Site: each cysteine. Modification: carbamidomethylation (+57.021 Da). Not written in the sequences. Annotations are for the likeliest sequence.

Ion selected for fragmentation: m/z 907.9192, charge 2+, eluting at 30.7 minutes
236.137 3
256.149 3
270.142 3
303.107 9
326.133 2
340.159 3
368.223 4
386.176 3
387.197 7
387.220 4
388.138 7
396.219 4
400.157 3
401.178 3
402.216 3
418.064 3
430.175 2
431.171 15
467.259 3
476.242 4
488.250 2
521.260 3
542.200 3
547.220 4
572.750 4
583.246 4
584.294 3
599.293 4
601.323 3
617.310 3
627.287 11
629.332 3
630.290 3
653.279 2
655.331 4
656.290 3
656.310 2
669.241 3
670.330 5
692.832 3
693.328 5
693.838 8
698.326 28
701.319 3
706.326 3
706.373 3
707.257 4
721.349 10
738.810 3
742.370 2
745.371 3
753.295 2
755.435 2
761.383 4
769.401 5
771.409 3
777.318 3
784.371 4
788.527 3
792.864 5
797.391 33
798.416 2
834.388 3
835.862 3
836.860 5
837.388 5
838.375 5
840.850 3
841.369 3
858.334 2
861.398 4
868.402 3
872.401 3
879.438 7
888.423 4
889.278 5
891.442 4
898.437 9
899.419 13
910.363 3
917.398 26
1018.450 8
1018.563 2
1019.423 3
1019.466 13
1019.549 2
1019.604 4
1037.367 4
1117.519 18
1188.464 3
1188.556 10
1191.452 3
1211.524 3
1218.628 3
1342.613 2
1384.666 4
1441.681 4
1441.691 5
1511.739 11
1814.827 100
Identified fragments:
| m/z | ion |
|---|---|
| 387.197 | y3 |
| 547.220 | y4 |
| 707.257 | y5 |
| 917.398 | y7 |
| 1018.450 | y8 |
| 1117.519 | y9 |
| 1188.556 | y10 |
| 1384.666 | y12 |
| 692.832 | y12^2 |
| 1441.691 | y13 |
| 721.349 | y13^2 |
| 872.401 | y16^2 |
| 303.107 | b3 |
| 431.171 | b5 |
| 627.287 | b7 |
| 698.326 | b8 |
| 797.391 | b9 |
| 898.437 | b10 |
| 599.293 | a7 |
| 670.330 | a8 |
| 769.401 | a9 |
| 899.419 | p-NH3^2 |
| 1814.827 | p |
| 693.328 | y12^2 13C |
Candidates, best first:
1. AACAGPVAVTPLCCPDR (confident)
Modifications: only the fixed ones; Formula: C74H123N23O24S3; Calculated mass: 1813.8273 Da; Precursor mass error: -1.9 ppm; Intensity explained: 55%; Cleavages seen: 11 of 16; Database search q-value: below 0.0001; Species: Caulobacter vibrioides; Observed mass: 1813.824 Da; Specificity: one end was not made by the enzyme; Residues whose order the peaks leave open: A2-C3, P6-V7, P11-L12, P15-R17

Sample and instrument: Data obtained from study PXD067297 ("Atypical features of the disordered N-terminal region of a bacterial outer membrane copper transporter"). The sample analysed here came from Caulobacter vibrioides NA1000. Conditions of this sample: strain: NA1000; medium: PYE. Protease for the digest: trypsin. Data were collected on timsTOF Pro.